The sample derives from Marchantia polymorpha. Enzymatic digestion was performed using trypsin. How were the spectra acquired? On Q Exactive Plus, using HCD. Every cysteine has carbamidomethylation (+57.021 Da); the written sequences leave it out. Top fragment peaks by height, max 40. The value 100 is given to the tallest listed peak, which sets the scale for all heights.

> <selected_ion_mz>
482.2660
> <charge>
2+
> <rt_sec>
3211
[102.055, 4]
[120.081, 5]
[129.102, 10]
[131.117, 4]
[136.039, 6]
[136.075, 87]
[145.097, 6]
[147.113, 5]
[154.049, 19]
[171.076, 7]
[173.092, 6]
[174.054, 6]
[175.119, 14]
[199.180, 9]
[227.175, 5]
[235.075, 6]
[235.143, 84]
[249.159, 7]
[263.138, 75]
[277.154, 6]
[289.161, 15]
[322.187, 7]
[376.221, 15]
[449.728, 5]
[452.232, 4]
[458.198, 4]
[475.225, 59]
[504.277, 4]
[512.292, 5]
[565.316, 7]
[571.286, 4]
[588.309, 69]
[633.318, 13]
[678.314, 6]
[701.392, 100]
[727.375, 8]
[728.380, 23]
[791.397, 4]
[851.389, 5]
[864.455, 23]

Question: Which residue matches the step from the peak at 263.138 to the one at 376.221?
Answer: The residue mass of leucine or isoleucine (L/I) is 113.084, which matches the gap of 113.083.

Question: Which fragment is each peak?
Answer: 175.12: y1 +R, 289.16: y2 +N, 475.23: y4 +GE, 588.31: y5 +L, 701.39: y6 +L, 864.46: y7 +Y, 263.14: b2 +VY, 376.22: b3 +L, 458.20: y4-NH3, 571.29: y5-NH3, 235.14: a2, 199.18: int LL-CO, 227.18: int LL, 249.16: int YL-CO, 277.15: int YL, 102.06: imm E, 136.08: imm Y

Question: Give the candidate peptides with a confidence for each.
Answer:
1. VYLLGENR (confidence 99%)

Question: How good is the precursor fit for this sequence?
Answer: The m/z calculates to 482.2665, so the error is -1.1 ppm.

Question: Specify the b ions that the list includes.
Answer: b2 and b3.

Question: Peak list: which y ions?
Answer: y1, y2, y4, y5, y6 and y7.

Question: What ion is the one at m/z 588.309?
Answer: m/z 588.309, ion y5, the last 5 residues (LGENR), charge 1+.